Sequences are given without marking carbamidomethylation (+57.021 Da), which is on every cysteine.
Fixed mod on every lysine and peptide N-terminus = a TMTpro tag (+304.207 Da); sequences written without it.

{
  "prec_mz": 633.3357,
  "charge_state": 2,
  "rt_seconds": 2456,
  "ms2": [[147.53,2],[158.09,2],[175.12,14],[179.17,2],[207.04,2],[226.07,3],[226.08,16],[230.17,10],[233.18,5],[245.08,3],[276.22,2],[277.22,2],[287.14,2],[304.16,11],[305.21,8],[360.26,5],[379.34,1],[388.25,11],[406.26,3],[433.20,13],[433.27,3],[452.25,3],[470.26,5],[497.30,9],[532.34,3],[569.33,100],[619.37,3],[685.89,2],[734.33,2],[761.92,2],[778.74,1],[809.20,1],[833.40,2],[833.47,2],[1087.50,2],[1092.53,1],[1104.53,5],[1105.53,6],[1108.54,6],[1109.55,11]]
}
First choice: QVSVDEER
Est. probability: 99%
Mods: only the fixed ones | Calculated monoisotopic mass: 1264.6584 Da | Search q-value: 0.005 | Protein: Junctophilin (Jph3, D3ZWH2) | Position in protein: 504-511 | Species: Rattus norvegicus | Order not fixed by the main ion series: V4-D5
Assigned peaks: 175.12: y1 | 433.20: y3 | 304.16: y2 | 305.21: cleaved tag | 433.27: b1 | 619.37: b3 | 532.34: b2 | 833.40: y7 | 287.14: y2-NH3 | 833.47: b5 | 158.09: y1-NH3 | 734.33: y6

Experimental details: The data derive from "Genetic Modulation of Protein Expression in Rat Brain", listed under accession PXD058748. Organism of origin: Rattus norvegicus. Experimental condition: material: whole brain. The sample was digested using trypsin. Data were collected with HCD fragmentation on Orbitrap Fusion.